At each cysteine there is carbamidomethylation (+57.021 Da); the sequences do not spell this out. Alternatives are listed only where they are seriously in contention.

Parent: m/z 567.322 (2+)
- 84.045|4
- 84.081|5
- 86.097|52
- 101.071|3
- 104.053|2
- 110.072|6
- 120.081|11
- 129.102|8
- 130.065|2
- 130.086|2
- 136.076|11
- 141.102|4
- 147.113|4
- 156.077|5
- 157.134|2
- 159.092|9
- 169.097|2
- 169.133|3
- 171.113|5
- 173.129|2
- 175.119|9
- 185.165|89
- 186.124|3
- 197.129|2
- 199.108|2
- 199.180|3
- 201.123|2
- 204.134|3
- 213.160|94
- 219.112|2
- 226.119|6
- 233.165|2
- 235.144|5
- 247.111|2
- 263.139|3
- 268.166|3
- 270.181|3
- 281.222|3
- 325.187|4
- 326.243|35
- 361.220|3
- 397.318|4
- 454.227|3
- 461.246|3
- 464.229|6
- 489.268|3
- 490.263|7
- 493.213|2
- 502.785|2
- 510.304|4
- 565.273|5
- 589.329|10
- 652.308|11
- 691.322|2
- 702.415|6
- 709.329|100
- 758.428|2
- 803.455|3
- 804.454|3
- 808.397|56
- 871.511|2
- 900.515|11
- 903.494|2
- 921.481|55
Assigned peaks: y1 = 175.119, y4 = 464.229, y5 = 565.273, y6 = 652.308, y7 = 709.329, y8 = 808.397, y9 = 921.481, y9 2+ = 461.246, b2 = 213.160, b3 = 326.243, y7-H2O = 691.322, a2 = 185.165, LVG internal = 270.181, imm(L/I) = 86.097, imm(M) = 104.053
Proposed sequence: LVLVGSTGTMR, 0.99
Modifications: none
Share of listed intensity explained: 72%
Backbone bonds with an ion: 7 of 10
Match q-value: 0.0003
Measured neutral mass: 1132.629 Da
Order not fixed by the main ion series: L1-V2, G8-M10

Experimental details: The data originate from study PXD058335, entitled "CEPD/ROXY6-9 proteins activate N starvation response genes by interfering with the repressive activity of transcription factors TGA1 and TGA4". Organism of origin: Arabidopsis thaliana. Sample conditions: strain: Col-0; material: root; treatment: biotin 150 µM, 1 h; extract: streptavidin pull-down of biotinylated proteins. Cleavage enzyme: trypsin. Instrument for these spectra: Q Exactive HF. These are deconvoluted peaks, so an ion of higher charge, the precursor included, can appear at its 1+ m/z.